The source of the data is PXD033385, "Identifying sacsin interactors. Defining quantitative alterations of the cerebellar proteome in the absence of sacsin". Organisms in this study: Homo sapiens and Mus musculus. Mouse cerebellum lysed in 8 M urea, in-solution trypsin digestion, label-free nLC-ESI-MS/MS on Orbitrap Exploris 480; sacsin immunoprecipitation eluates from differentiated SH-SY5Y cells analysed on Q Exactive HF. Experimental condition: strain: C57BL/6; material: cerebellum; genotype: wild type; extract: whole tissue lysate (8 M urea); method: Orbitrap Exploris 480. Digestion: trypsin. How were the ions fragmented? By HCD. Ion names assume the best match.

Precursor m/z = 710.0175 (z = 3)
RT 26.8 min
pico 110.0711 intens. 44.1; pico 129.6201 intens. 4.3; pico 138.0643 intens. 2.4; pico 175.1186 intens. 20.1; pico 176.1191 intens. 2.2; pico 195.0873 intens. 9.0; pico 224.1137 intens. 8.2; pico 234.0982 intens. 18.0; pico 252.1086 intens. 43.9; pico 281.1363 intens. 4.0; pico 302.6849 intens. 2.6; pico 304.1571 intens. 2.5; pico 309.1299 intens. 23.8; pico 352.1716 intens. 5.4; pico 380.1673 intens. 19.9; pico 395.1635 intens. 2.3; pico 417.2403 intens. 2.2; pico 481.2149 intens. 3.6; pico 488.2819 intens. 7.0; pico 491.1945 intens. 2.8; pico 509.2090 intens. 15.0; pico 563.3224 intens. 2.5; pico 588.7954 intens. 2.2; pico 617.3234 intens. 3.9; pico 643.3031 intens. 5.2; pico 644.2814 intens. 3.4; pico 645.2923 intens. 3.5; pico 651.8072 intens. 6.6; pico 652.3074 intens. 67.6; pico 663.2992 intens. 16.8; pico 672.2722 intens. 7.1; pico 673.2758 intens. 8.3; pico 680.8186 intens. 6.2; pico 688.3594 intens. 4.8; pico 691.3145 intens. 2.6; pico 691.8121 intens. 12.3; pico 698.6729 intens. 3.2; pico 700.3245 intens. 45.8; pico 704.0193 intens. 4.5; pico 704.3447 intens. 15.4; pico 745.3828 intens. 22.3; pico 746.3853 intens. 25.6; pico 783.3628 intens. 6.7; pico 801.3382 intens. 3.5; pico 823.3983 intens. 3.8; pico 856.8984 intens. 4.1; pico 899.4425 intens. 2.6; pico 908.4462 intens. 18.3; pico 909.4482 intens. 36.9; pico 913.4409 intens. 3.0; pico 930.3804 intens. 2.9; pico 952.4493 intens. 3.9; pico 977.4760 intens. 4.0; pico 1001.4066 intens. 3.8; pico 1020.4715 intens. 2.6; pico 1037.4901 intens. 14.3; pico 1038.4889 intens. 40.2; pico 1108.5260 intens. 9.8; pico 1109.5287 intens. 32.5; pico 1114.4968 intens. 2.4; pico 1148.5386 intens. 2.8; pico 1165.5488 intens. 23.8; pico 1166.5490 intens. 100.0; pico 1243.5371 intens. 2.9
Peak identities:
175.1186	y1 +R
563.3224	y4 +FIQ
823.3983	y6 +ME
952.4493	y7 +E
302.6849	b4^2+
588.7954	b9^2+
783.3628	b12^2+ +EME
856.8984	b13^2+ +F
913.4409	b14^2+ +I
977.4760	b15^2+ +Q
704.0193	precursor-H2O^3+
704.3447	precursor-NH3^3+
Candidate: YRRKPMSQEEMEFIQR
Chance of being right: 90%
Modified residues: none; Elemental formula: C91H146N28O27S2; Monoisotopic mass: 2127.0354 Da; Precursor mass error: -2.2 ppm; Order not shown by the fragments: Y1-K4, P5-E9, M11-E12